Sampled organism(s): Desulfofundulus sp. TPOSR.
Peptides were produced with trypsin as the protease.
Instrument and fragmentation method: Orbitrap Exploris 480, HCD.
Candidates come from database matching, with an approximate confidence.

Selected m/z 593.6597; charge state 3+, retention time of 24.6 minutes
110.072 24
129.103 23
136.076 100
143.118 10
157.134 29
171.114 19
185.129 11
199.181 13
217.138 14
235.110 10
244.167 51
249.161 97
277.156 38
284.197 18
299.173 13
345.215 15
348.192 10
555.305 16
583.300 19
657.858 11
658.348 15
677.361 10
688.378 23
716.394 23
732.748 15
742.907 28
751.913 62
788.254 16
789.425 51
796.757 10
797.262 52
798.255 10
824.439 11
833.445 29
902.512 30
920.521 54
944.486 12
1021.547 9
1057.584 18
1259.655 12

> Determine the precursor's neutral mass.
1777.957 Da, found by subtracting 1.00728 from the m/z and multiplying the difference by 3.

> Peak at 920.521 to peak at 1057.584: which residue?
The spacing of 137.063 matches histidine (H), whose residue mass is 137.059.

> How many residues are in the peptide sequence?
15 residues.

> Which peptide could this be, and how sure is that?
LYAVQFHPEVIHTPK
Certainty: 0.99

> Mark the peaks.
110.072 immonium H; 129.103 y(1)-H2O; 136.076 immonium Y; 143.118 internal AV-CO; 171.114 internal AV; 235.110 internal YA; 244.167 y(2); 249.161 a(2); 277.156 b(2); 299.173 internal AVQ; 345.215 y(3); 348.192 b(3); 657.858 y(11)-H2O++; 658.348 y(11)-NH3++; 677.361 internal PEVIHT; 716.394 y(12)++; 742.907 y(13)-H2O++; 751.913 y(13)++; 824.439 y(14)-H2O++; 833.445 y(14)++; 902.512 y(8)-H2O; 920.521 y(8); 1057.584 y(9)

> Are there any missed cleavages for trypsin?
Missed sites: 0.

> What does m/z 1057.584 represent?
The ion y(9) accounts for m/z 1057.584: the last 9 residues (HPEVIHTPK), charge 1+.

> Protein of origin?
GMP synthase [glutamine-hydrolyzing] (guaA, A0A1M6IVY8, Desulfofundulus thermosubterraneus), residues 167 to 181.